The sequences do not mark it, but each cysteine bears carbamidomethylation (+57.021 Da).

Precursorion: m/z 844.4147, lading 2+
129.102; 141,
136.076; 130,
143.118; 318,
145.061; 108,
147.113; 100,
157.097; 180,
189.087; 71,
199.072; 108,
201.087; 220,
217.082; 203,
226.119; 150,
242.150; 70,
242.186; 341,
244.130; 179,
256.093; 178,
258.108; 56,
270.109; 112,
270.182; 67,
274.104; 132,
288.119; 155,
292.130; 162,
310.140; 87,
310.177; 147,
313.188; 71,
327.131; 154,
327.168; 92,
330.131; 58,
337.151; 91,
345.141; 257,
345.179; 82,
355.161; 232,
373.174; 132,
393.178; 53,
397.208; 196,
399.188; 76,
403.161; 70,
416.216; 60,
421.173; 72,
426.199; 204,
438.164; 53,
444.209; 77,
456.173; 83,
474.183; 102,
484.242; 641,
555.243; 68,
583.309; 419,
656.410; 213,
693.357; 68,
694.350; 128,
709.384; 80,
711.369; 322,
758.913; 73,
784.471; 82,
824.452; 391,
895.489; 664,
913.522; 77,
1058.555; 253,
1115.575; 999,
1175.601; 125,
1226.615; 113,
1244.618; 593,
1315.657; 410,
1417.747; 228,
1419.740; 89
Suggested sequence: VGSEAEGYALQVSSYK (firm)
Theoretical neutral mass: 1686.8101 Da
Mass error: +2.8 ppm
Intensity explained: 77%
Bonds covered: 14 of 15
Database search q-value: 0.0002
Observed mass: 1686.815 Da
Residues the ladder does not order: V1-G2
Fragment matches:
a2	129.102
Y immonium	136.076
int. GS	145.061
y1	147.113
b2	157.097
int. SE-CO	189.087
int. SE-H2O	199.072
int. EA	201.087
int. SE	217.082
b3-H2O	226.119
int. LQ	242.150
b3	244.130
int. GSE-H2O	256.093
int. AEG	258.108
int. SEA-H2O	270.109
int. GSE	274.104
int. SEA	288.119
int. GYA	292.130
y2	310.177
int. ALQ	313.188
int. EAE	330.131
int. GSEA	345.141
a4	345.179
b4-H2O	355.161
b4	373.174
y3	397.208
a5	416.216
int. AEGY	421.173
b5-H2O	426.199
b5	444.209
y4	484.242
b6-H2O	555.243
y5	583.309
y6-H2O	693.357
y6	711.369
y7	824.452
y8	895.489
y9	1058.555
y10	1115.575
y11-H2O	1226.615
y11	1244.618
y12	1315.657

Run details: Taxonomy: Sus scrofa domesticus. Protease: trypsin. Spectra from Q Exactive HF, fragmentation method HCD.